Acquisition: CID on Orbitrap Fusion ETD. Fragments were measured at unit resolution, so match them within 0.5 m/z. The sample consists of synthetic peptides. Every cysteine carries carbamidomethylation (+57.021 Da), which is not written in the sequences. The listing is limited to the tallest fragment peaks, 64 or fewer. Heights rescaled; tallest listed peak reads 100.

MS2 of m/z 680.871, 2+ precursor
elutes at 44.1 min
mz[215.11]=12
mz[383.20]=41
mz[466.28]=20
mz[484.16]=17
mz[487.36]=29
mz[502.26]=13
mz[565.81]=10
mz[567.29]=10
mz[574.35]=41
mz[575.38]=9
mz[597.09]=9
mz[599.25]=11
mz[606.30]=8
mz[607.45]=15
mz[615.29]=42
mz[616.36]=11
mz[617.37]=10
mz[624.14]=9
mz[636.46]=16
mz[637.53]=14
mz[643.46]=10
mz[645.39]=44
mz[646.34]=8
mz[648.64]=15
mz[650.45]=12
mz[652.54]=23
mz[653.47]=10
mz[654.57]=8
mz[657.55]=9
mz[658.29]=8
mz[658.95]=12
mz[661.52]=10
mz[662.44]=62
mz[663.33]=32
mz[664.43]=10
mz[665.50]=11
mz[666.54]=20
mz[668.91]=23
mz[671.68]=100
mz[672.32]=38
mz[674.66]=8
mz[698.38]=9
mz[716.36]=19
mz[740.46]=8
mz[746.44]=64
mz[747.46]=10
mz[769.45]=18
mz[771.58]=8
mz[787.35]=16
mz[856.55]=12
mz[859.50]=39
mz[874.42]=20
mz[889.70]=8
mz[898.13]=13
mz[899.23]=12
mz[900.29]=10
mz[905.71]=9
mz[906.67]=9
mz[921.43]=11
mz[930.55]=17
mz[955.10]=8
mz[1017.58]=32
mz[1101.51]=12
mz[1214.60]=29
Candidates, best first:
1. DDISALTASNLLK, probability 0.99
Modified residues: none
Chemical formula: C58H101N15O22
Calculated mass: 1359.7246 Da
Bond coverage: 10 of 12
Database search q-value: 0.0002
Cleavage: one end was not made by the enzyme
Ion assignments: 487.36 [y4] | 574.35 [y5] | 645.39 [y6] | 746.44 [y7] | 859.50 [y8] | 930.55 [y9] | 1017.58 [y10] | 565.81 [y11^2+] | 502.26 [b5] | 615.29 [b6] | 716.36 [b7] | 787.35 [b8] | 874.42 [b9] | 1101.51 [b11] | 1214.60 [b12] | 484.16 [b5-H2O] | 698.38 [b7-H2O] | 769.45 [b8-H2O] | 671.68 [precursor-H2O^2+] | 575.38 [y5 iso1] | 616.36 [b6 iso1] | 646.34 [y6 iso1] | 747.46 [y7 iso1]